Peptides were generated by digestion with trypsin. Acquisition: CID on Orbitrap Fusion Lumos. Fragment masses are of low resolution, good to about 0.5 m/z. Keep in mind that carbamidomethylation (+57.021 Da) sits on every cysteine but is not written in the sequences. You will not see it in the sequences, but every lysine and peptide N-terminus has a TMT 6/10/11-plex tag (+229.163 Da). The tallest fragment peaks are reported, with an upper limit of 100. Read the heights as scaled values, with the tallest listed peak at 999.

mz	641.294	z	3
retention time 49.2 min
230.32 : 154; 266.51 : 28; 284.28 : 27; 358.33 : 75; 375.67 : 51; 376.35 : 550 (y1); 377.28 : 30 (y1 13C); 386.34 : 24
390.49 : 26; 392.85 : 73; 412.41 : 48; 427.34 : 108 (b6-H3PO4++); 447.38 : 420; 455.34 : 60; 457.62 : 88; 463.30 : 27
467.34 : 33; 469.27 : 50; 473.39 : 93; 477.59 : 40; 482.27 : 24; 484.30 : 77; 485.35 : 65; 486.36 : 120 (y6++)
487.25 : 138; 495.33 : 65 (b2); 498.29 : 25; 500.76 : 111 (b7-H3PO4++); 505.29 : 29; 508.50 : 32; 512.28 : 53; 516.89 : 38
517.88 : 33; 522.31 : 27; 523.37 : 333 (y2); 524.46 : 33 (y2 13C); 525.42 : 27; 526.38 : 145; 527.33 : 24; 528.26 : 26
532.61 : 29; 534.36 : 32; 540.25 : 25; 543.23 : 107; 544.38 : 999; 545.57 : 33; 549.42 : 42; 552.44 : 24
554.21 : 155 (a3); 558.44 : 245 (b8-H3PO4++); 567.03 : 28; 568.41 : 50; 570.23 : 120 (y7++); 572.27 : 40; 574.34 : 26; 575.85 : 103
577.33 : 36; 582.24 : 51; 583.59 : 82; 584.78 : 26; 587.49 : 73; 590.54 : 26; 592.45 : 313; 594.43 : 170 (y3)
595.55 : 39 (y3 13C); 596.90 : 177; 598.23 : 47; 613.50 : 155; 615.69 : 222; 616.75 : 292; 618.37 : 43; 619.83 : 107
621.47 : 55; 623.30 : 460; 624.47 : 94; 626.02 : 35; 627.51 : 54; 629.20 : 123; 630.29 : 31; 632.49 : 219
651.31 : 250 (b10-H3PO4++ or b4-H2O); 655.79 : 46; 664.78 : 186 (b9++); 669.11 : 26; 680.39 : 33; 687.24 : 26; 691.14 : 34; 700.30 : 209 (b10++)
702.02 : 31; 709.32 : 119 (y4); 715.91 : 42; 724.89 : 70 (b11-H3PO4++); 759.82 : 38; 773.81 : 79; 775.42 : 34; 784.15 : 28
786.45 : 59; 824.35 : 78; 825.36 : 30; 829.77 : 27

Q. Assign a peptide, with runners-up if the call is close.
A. QHSSDS[+79.9663]FDDAFK
Conf.: 90%

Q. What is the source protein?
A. Cap-specific mRNA (nucleoside-2'-O-)-methyltransferase 1 (CMTR1, Q8N1G2), residues 61 to 72.

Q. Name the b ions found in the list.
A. b2, b9 and b10.

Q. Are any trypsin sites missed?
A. Missed sites: 0.

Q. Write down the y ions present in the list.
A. y1, y2, y3, y4, y6 and y7.